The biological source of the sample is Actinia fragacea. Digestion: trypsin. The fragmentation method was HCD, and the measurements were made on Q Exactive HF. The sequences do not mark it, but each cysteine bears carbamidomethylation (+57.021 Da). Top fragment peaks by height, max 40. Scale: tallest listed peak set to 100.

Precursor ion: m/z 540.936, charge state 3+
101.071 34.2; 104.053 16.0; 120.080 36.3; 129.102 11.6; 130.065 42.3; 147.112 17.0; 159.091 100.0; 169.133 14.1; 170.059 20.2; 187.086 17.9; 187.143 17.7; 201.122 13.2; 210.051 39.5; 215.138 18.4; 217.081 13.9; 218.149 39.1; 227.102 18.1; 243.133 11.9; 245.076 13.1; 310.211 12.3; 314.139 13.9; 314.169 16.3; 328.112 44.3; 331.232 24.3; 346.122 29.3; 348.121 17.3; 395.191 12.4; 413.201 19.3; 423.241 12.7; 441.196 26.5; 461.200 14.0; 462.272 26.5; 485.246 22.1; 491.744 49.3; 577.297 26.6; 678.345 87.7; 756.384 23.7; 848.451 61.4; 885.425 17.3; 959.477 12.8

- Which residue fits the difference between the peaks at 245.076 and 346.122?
  The difference is 101.046, which corresponds to threonine (T), residue mass 101.048.

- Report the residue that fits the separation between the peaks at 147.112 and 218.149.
  The gap equals 71.037 and corresponds to alanine (A), which has a residue mass of 71.037.

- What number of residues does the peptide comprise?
  Peptide length = 14 residues.

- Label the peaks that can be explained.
  101.07: Imm-Q | 104.05: Imm-M | 129.10: y1-H2O | 147.11: y1 | 159.09: Imm-W | 187.14: int TL-CO | 201.12: y2-NH3 | 215.14: int TL | 217.08: a2 | 218.15: y2 | 245.08: b2 | 328.11: b3-H2O | 331.23: y3 | 346.12: b3 | 348.12: int TDM | 441.20: b4-H2O | 461.20: int LTDM | 462.27: y4 | 485.25: int LWQG | 577.30: y5 | 678.35: y6 | 848.45: y8 | 959.48: y9-NH3

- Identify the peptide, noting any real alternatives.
    EDTLWQGLTDMLAK, 0.99

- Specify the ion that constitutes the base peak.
  Ion Imm-W is the peak at m/z 159.091: the immonium ion of tryptophan.

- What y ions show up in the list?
  y1, y2, y3, y4, y5, y6 and y8.